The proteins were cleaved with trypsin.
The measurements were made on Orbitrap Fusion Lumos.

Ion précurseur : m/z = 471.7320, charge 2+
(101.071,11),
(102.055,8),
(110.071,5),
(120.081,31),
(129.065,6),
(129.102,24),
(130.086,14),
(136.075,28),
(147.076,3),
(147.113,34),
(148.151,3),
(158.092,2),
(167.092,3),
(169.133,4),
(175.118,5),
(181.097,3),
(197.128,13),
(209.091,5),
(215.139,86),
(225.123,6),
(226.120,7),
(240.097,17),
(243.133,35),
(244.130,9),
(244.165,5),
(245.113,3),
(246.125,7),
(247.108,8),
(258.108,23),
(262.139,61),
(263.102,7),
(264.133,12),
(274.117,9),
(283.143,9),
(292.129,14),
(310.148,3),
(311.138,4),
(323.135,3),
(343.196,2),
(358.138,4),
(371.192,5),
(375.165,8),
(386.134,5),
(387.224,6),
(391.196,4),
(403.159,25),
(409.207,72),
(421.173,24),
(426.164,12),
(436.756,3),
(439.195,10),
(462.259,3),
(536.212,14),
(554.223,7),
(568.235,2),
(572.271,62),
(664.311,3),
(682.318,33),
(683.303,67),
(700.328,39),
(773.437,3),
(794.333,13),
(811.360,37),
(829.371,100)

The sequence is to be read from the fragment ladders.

The precursor is at m/z 471.7320, its charge is 2+, and its neutral mass is 941.449 Da.

For the y series, read from the C-terminus and start from water plus a proton (19.018):
y1 147.113: +128.095 = K
y2 262.139: +115.026 = D
y3 409.207: +147.068 = F
y4 572.271: +163.064 = Y
y5 700.328: +128.057 = Q
y6 829.371: +129.043 = E
From the last y ion to the intact peptide (MH+): 113.09 = L/I

In the b series, reading runs from the N-terminus and begins at a proton (1.007):
b2 243.133: +242.126 = a gap consistent with E + L/I, or K + N
b3 371.192: +128.059 = Q

Answer: the peptide is IEQYFDK, with calculated mass 941.449 Da. The ladders do not distinguish L from I.

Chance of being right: 99%
Fragment ions: y6 829.37; a2 215.14; y3 409.21; y5-17 683.30; y4 572.27; y2 262.14; y5 700.33; y6-18 811.36; b2 243.13; y1 147.11; y5-18 682.32; immonium F 120.08; immonium Y 136.08; int(EQY-18) 403.16; y1-18 129.10; int(EQY) 421.17; int(EQ) 258.11; int(EQ-18) 240.10; int(QY) 292.13; y1-17 130.09; int(QY-28) 264.13; int(YFD) 426.16; immonium Q 101.07; int(QYF) 439.20; int(YF-28) 283.14; y2-18 244.13; immonium E 102.06; int(QYFD) 554.22; int(FD) 263.10; b2-18 225.12; b3 371.19; int(YF) 311.14; y3-18 391.20; y2-17 245.11; int(EQYF) 568.24; a3 343.20